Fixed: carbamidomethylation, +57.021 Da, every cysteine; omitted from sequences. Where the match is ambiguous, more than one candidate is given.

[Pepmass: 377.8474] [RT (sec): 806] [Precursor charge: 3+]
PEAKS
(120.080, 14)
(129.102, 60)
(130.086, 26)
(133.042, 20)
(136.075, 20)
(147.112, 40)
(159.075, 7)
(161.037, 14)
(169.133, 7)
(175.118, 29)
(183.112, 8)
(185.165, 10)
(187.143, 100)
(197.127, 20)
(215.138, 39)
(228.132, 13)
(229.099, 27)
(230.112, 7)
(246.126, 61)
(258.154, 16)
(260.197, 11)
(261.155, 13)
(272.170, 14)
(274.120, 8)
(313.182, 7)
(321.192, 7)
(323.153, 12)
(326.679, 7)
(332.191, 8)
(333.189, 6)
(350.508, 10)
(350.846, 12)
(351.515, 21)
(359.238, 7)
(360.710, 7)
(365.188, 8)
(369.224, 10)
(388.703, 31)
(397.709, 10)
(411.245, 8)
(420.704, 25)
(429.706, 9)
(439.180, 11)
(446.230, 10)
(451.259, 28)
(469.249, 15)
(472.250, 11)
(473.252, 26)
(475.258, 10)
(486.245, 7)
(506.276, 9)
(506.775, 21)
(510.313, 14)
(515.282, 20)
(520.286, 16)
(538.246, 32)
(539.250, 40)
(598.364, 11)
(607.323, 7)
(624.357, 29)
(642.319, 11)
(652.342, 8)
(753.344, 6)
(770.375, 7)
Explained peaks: 129.102 (y1-H2O), 130.086 (y1-NH3), 133.042 (a1), 147.112 (y1), 246.126 (a2), 261.155 (y2), 274.120 (b2), 332.191 (y3), 333.189 (y6-CH4SO++), 365.188 (y6++), 397.709 (y7-CH4SO++), 420.704 (y7-H2O++), 429.706 (y7++), 469.249 (y4), 486.245 (y8++)
Match: CIELM[+15.9949]HANK
Confidence: very high
Molecular formula: C46H78N14O15S2 | Calculated monoisotopic mass: 1130.5213 Da | Precursor mass error: -0.8 ppm | Share of listed intensity explained: 28% | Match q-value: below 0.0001 | Protein's organism: Caenorhabditis elegans | Observed mass: 1130.520 Da | Residues the ladder does not order: L4-M5

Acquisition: The sample was obtained from Caenorhabditis elegans. The sample: material: embryos; treatment: heat stress (26 °C); extract: GFP-Trap immunoprecipitation. Proteolytic enzyme: trypsin. Fragmentation was carried out by HCD, with Orbitrap Exploris 480 as the instrument.